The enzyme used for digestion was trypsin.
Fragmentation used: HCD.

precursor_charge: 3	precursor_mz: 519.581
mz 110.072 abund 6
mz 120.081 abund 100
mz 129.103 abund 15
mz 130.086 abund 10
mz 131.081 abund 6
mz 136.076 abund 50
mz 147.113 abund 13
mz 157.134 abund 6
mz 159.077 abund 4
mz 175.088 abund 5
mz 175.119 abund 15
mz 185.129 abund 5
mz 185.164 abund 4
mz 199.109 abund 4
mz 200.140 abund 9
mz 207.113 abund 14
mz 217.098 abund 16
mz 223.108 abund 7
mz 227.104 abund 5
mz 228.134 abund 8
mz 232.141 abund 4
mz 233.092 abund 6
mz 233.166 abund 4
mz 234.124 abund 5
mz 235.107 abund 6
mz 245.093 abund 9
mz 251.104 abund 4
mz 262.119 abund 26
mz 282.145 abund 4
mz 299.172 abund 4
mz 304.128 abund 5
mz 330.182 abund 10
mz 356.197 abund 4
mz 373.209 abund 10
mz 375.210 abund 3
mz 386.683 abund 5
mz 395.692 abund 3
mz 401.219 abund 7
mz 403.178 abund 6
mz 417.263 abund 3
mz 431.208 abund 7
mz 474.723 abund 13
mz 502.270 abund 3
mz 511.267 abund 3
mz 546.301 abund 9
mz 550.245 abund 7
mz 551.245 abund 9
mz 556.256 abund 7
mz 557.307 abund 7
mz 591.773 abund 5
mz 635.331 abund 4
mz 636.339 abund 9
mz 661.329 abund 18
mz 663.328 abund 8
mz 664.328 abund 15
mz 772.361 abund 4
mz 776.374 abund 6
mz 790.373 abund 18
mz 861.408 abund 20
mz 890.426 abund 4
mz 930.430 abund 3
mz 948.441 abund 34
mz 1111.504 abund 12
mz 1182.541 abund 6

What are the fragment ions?
y1 +R 175.119; y4 +ENK 546.301; y5 +D 661.329; y6 +E 790.373; y6^2 395.692; y7 +A 861.408; y7^2 431.208; y8 +S 948.441; y8^2 474.723; y9 +Y 1111.504; y9^2 556.256; y10 +A 1182.541; y10^2 591.773; b2 +FN 262.119; y6-H2O 772.361; y6-H2O^2 386.683; y8-H2O 930.430; b2-NH3 245.093; a2 234.124; SA-CO internal 131.081; LA-CO internal 157.134; SA internal 159.077; LA internal 185.129; NL-CO internal 200.140; AY-CO internal 207.113; YS-CO internal 223.108; NL internal 228.134; YS-H2O internal 233.092; AY internal 235.107; YS internal 251.104; NLA internal 299.172; imm. F 120.081; imm. Y 136.076

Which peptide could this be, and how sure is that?
FNLAYSAEDENKR
Confidence: firm, 99%

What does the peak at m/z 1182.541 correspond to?
Peak m/z 1182.541 -> y10: the last 10 residues (AYSAEDENKR), charge 1+.

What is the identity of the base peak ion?
That peak, m/z 120.081, is imm. F: the immonium ion of phenylalanine.